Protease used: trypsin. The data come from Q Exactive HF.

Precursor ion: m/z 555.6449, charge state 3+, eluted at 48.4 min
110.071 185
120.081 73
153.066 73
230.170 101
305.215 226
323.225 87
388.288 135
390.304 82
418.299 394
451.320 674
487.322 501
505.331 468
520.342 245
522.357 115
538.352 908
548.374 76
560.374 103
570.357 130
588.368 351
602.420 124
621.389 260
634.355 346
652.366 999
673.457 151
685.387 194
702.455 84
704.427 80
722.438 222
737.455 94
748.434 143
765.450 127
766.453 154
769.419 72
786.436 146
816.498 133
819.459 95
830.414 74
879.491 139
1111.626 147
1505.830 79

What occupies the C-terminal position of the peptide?
Lysine, symbol K.

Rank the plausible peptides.
[TMTpro]-LSM[Oxidation]INTM[Oxidation]SK[TMTpro] (0.99)

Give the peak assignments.
652.366 → b3
538.352 → y2
451.320 → y1
487.322 → b2-H2O
505.331 → b2
418.299 → b1
588.368 → b3-CH4SO
634.355 → b3-H2O
621.389 → y3-CH4SO
520.342 → y2-H2O
305.215 → whole tag
722.438 → y4-CH4SO
685.387 → y3
786.436 → y4
879.491 → b5
765.450 → b4
737.455 → a4
390.304 → a1

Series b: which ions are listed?
b1, b2, b3, b4 and b5.

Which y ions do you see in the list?
y1, y2, y3 and y4.

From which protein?
Endophilin-A1 (Sh3gl2, O35179), residues 68 to 76.